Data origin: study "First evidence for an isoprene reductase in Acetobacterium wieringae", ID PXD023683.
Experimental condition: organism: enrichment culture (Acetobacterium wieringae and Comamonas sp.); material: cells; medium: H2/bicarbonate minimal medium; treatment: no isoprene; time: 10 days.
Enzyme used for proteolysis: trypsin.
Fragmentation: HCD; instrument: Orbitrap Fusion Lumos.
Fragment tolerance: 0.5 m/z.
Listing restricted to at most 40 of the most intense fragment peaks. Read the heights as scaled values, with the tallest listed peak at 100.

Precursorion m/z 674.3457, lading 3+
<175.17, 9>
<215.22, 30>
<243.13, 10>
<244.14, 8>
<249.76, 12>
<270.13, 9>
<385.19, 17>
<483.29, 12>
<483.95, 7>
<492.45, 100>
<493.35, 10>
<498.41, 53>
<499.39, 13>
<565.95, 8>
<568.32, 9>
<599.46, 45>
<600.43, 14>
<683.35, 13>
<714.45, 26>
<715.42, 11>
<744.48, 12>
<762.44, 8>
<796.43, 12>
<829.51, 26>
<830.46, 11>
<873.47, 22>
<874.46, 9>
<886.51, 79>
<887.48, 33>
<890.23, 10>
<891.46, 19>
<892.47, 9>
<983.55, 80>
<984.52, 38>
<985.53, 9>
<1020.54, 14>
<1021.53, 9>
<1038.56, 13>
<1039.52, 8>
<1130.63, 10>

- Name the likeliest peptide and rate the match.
  ELLDKYEFPGDDTPIIR, very strong, 99%

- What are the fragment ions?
    175.17 y1
  498.41 y4
  249.76 y4^2+
  599.46 y5
  714.45 y6
  829.51 y7
  886.51 y8
  983.55 y9
  492.45 y9^2+
  1130.63 y10
  565.95 y10^2+
  890.23 y15^2+
  243.13 b2
  762.44 b6
  891.46 b7
  1038.56 b8
  568.32 b9^2+
  483.29 y9-H2O^2+
  744.48 b6-H2O
  873.47 b7-H2O
  1020.54 b8-H2O
  215.22 a2
  499.39 y4 isotope
  600.43 y5 isotope
  715.42 y6 isotope
  830.46 y7 isotope
  887.48 y8 isotope
  892.47 b7 isotope
  984.52 y9 isotope
  1021.53 b8-H2O isotope
  1039.52 b8 isotope

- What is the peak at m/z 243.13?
  The peak at m/z 243.13 is b2: the first 2 residues (EL), charge 1+.